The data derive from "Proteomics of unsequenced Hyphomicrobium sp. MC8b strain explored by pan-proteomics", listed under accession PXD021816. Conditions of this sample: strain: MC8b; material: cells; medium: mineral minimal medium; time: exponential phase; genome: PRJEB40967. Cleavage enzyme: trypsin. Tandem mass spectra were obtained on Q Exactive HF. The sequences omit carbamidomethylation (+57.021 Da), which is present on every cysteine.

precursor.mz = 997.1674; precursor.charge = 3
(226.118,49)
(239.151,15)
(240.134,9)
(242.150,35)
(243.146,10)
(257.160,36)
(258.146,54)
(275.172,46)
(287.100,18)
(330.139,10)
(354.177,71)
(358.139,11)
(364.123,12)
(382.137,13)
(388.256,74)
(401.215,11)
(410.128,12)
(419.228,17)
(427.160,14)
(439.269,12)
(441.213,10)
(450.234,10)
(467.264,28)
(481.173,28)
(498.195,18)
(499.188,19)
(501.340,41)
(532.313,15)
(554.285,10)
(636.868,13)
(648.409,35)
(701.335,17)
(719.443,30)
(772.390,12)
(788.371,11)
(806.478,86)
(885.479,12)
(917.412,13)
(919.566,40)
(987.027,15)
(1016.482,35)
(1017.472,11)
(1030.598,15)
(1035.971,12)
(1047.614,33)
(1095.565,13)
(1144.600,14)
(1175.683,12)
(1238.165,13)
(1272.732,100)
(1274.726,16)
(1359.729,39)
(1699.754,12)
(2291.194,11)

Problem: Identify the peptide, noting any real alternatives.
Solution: GTNGDAWVESHGKQYSPQQISAFILQK
How sure: very strong, 99%

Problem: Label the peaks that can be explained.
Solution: int(PQ) 226.118, int(QI) 242.150, y2-H2O+ 257.160, y2-NH3+ 258.146, y2+ 275.172, int(NGD) 287.100, b4+ 330.139, int(PQQ) 354.177, int(NGDA) 358.139, y3+ 388.256, int(ISAF) 419.228, b5-H2O+ 427.160, int(SPQQ) 441.213, int(PQQI) 467.264, b6-H2O+ 498.195, b6-NH3+ 499.188, y4+ 501.340, y11++ 636.868, y5+ 648.409, y6+ 719.443, y7+ 806.478, y8+ 919.566, y17++ 987.027, y9-NH3+ 1030.598, b19++ 1035.971, y9+ 1047.614, y20++ 1144.600, y10+ 1175.683, y11+ 1272.732, b16-H2O+ 1699.754